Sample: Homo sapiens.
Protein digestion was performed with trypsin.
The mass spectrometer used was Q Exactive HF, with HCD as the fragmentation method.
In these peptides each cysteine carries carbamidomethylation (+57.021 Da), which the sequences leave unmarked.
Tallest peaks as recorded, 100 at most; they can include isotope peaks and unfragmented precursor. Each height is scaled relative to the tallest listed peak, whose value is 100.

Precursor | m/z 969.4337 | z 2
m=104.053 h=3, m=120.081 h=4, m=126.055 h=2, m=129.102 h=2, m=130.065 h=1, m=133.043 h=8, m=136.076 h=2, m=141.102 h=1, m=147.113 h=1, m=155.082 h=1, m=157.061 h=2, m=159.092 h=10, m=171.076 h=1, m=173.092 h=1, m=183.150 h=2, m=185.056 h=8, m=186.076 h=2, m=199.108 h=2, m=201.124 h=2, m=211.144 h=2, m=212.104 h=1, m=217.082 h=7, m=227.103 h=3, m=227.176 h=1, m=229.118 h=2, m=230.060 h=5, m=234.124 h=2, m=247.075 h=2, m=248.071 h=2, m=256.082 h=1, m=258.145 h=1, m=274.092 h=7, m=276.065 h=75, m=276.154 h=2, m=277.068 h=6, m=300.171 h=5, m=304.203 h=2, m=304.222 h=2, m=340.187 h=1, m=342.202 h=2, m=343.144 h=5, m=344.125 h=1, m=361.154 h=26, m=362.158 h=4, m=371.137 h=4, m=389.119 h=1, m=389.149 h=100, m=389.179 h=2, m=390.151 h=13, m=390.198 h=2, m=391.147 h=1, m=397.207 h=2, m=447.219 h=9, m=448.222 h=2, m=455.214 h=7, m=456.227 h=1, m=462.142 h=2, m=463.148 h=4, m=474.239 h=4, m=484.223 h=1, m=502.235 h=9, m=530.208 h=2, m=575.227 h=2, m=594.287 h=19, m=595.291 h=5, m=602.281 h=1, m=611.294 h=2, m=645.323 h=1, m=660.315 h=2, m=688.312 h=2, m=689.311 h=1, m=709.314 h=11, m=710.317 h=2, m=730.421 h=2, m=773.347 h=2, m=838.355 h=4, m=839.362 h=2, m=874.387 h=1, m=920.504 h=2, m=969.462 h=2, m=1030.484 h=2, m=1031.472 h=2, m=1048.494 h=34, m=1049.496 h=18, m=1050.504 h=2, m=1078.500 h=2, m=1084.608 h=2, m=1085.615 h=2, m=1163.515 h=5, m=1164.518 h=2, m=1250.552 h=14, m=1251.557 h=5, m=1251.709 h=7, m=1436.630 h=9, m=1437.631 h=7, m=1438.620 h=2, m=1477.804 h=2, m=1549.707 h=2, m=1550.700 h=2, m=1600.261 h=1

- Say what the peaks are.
  147.11 is y1 +K, 276.15 is y2 +E, 390.20 is y3 +N, 447.22 is y4 +G, 594.29 is y5 +F, 709.31 is y6 +D, 838.36 is y7 +E, 1048.49 is y9 +PL, 1163.52 is y10 +D, 1250.55 is y11 +S, 1436.63 is y12 +W, 1549.71 is y13 +L, 276.07 is b2 +CD, 389.15 is b3 +I, 502.24 is b4 +L, 688.31 is b5 +W, 129.10 is y1-H2O, 258.15 is y2-H2O, 1030.48 is y9-H2O, 1031.47 is y9-NH3, 371.14 is b3-H2O, 484.22 is b4-H2O, 133.04 is a1, 248.07 is a2, 361.15 is a3, 474.24 is a4, 660.32 is a5, 183.15 is internal PL-CO, 201.12 is internal DI-CO, 211.14 is internal PL, 227.18 is internal IL, 229.12 is internal DI, 300.17 is internal LW, 340.19 is internal PLE, 342.20 is internal DIL, 455.21 is internal DPLE, 602.28 is internal PLEDF, 120.08 is imm(F), 159.09 is imm(W), 277.07 is b2 isotope, 362.16 is a3 isotope, 390.15 is b3 isotope, 448.22 is y4 isotope, 595.29 is y5 isotope, 689.31 is b5 isotope, 710.32 is y6 isotope, 839.36 is y7 isotope, 1049.50 is y9 isotope, 1050.50 is y9 2nd isotope, 1164.52 is y10 isotope, 1251.56 is y11 isotope, 1437.63 is y12 isotope, 1550.70 is y13 isotope

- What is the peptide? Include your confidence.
  CDILWSDPLEDFGNEK
Confidence: 99%

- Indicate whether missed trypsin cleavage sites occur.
  None.